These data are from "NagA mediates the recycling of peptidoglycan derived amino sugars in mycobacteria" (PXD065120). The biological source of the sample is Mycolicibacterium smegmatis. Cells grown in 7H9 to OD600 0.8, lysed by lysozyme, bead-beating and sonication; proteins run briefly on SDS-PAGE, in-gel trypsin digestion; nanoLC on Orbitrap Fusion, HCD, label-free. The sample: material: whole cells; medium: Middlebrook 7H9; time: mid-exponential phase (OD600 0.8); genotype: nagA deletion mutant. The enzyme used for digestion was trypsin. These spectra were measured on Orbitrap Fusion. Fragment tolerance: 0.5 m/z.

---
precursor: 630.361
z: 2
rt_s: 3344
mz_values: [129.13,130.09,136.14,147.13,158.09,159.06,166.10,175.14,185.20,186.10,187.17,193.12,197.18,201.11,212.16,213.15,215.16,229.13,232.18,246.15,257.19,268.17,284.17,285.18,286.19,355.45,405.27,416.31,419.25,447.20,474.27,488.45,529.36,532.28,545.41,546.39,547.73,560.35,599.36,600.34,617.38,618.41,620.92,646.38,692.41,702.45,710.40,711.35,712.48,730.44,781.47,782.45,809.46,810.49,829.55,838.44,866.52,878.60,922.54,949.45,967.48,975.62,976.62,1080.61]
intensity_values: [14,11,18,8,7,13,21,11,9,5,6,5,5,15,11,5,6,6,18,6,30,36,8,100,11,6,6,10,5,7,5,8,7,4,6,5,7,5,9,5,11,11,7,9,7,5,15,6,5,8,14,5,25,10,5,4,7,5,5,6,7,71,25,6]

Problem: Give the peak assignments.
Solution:
mz,ion
285.18,b2
975.62,y9
257.19,a2
976.62,y9 isotope
136.14,Imm-Y
129.13,y1-H2O
416.31,y4
147.13,y1
488.45,y9^2
692.41,y6
529.36,y5
229.13,y2-NH3
246.15,y2
878.60,y8

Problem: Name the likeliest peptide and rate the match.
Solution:
  FHPSVYLGIVK 99%

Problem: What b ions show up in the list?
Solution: b2.

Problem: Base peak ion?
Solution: The signal at m/z 285.18 corresponds to b2, namely the first 2 residues (FH), charge 1+.